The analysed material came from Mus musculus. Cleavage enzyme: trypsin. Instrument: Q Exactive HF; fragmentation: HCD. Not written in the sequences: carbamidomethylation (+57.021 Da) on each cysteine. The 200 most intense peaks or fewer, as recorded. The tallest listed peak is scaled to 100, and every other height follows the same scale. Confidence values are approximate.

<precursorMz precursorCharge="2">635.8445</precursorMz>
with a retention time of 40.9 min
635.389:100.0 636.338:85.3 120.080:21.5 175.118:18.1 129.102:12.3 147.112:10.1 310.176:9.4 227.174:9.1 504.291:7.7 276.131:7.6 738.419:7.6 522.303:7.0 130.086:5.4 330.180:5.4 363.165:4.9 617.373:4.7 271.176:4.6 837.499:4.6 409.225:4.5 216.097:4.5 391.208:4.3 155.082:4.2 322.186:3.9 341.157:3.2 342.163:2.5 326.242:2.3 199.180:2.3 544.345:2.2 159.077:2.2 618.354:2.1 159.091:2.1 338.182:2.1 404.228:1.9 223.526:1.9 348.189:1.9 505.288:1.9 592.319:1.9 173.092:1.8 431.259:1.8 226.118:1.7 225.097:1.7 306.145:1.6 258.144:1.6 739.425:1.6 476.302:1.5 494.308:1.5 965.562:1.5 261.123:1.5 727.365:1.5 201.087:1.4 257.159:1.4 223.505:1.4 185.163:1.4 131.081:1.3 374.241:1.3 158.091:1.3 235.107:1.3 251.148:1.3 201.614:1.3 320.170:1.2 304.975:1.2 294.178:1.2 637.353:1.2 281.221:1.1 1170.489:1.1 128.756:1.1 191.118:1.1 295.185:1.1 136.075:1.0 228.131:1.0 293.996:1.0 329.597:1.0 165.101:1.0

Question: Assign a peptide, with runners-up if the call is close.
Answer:
1) SAFQVGHLGAGVK, probability 99%

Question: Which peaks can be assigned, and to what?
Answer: [(120.08, "F immonium"), (129.10, "y1-H2O"), (147.11, "y1"), (738.42, "y8"), (130.09, "y1-NH3"), (837.50, "y9"), (544.35, "y6"), (159.08, "b2"), (431.26, "y5"), (306.15, "b3"), (739.43, "y8 13C"), (965.56, "y10"), (727.37, "b7"), (131.08, "a2"), (374.24, "y4")]

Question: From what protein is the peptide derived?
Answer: MAX gene-associated protein (Mga, A2AWL7), residues 2812 to 2824.

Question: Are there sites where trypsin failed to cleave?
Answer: None.

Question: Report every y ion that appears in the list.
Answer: y1, y4, y5, y6, y8, y9 and y10.

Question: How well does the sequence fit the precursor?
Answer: With a calculated m/z of 635.8488, the error comes to -6.7 ppm.